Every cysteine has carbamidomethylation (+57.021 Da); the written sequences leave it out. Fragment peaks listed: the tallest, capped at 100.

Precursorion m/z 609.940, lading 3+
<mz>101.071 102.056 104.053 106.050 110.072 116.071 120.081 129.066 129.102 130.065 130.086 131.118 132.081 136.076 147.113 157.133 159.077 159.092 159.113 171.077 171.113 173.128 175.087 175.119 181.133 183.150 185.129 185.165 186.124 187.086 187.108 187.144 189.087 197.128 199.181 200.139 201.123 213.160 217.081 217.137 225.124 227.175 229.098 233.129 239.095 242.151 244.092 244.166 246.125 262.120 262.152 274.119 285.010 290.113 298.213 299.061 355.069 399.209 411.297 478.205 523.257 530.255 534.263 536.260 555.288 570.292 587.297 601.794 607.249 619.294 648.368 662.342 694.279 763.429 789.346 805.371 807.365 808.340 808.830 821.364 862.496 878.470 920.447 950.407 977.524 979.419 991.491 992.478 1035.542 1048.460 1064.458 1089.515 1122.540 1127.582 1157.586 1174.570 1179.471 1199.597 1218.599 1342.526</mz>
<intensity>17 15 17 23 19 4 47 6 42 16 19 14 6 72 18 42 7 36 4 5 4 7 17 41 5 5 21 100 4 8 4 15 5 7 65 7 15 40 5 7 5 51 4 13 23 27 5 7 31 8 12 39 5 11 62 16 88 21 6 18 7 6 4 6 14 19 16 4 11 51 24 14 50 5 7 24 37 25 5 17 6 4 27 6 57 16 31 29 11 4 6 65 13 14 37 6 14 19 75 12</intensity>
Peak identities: a(2)+ = 185.165 | Y immonium = 136.076 | y(5)+ = 619.294 | y(1)+ = 175.119 | b(2)+ = 213.160 | W immonium = 159.092 | y(12)++ = 808.340 | y(3)+ = 399.209 | H immonium = 110.072 | y(6)+ = 821.364 | E immonium = 102.056 | y(9)+ = 1179.471 | y(10)+ = 1342.526 | y(8)+ = 1064.458 | y(7)+ = 950.407
Proposed peptide: IVSWYDNEW[Oxidation]GYSHR
How sure: medium, 70%
Other candidates: none found

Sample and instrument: Origin (species): Trypanosoma brucei. Recorded for this sample: material: cells; time: bloodstream form. Cleavage enzyme: trypsin. Instrument: Q Exactive. Note that fragments of known charge are reported as if singly charged.